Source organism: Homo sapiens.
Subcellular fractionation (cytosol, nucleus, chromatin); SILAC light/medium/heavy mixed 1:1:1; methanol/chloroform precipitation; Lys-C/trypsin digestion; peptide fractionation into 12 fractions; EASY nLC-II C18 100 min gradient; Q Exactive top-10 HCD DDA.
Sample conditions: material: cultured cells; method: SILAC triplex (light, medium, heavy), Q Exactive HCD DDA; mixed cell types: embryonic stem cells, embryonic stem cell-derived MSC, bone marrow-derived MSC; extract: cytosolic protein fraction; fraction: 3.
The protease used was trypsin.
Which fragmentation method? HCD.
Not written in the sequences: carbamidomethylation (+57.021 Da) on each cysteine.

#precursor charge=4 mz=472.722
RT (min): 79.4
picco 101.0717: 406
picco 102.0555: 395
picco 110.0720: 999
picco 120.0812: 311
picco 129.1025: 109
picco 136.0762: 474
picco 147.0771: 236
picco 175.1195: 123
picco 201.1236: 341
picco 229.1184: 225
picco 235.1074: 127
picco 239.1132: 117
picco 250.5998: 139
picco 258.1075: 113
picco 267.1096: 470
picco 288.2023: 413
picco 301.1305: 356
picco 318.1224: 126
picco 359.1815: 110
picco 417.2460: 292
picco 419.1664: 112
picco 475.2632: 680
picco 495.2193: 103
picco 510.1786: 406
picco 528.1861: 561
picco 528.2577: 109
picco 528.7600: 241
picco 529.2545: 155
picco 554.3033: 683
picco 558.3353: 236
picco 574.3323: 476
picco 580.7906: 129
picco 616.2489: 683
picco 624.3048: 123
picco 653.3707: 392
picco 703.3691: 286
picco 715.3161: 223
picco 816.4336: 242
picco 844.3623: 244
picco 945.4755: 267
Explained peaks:
imm. H 110.0720
y4 554.3033
b4 528.1861
imm. Y 136.0762
b2 267.1096
y2 288.2023
b4-H2O 510.1786
imm. Q 101.0717
imm. E 102.0555
y5 653.3707
int LS 201.1236
y3 417.2460
y7 945.4755
y6 816.4336
y8-NH3^2 528.7600
y9^2 580.7906
y1 175.1195
y10^2 624.3048
a2 239.1132
int QE 258.1075
Peptide call: HECTLSSQEYVHELR
Probability: 99%
Could also be: n/a
Molecular formula: C79H122N24O28S
Cleavages seen: 11 of 14
Protein: Protein diaphanous homolog 2 (DIAPH2, O60879)
Location: 157-171
Organism: Homo sapiens